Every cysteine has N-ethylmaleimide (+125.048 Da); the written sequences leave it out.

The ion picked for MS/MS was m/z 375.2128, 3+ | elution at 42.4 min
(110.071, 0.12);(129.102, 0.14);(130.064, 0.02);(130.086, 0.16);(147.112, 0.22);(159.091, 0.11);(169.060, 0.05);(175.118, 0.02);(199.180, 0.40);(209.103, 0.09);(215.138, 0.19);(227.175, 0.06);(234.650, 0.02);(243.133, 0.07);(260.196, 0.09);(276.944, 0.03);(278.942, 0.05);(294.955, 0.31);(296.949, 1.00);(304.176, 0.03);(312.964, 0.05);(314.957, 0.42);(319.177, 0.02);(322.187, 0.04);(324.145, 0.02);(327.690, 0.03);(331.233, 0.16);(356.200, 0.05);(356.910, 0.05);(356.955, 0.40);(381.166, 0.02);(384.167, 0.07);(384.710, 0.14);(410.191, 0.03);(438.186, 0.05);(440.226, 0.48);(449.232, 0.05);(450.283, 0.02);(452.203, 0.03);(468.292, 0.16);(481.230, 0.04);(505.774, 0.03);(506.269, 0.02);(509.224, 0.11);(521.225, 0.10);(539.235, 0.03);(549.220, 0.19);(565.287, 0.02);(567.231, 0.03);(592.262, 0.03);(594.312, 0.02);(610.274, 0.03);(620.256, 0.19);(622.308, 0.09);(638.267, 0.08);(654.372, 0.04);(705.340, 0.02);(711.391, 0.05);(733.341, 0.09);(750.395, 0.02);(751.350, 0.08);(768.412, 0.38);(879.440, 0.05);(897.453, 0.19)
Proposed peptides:
#1 IIEGGWHALK (99%)
Calculated mass: 1122.6186 Da | Mass error: -1.8 ppm | Intensity explained: 49% | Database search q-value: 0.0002 | Source protein: BY PROTMAP: gi|647400099|emb|CDR45208.1| RHTO0S10e06766g2_1 [Rhodosporidium toruloides] (FGENESH: predicted gene_6.123, A0A0K3CFQ5)
Matched peaks:
- 440.226: y8-H2O²⁺
- 199.180: a2
- 768.412: y7
- 147.112: y1
- 897.453: y8
- 215.138: internal IE-CO
- 130.086: y1-NH3
- 468.292: y4
- 331.233: y3
- 129.102: y1-H2O
- 384.710: y7²⁺
- 110.071: imm(H)
- 159.091: imm(W)
- 209.103: internal HA
- 260.196: y2
- 243.133: internal IE
- 227.175: b2
- 711.391: y6
- 449.232: y8²⁺
- 438.186: internal GGWH
- 879.440: y8-H2O
- 356.200: y6²⁺
- 654.372: y5
- 322.187: internal HAL
- 327.690: y5²⁺
- 452.203: internal GWHA
- 505.774: y9²⁺
- 450.283: y4-H2O
- 324.145: internal WH
- 234.650: y4²⁺
- 381.166: internal GWH
- 319.177: y5-NH3²⁺

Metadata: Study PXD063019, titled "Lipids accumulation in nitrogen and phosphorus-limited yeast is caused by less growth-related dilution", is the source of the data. Organisms in this study: Yarrowia lipolytica and Rhodotorula toruloides. Sample conditions: strain: IFO0880; material: cells; method: label-free data-dependent acquisition, Orbitrap Fusion Lumos. Cleaved with trypsin. The technique used to fragment the peptides was HCD.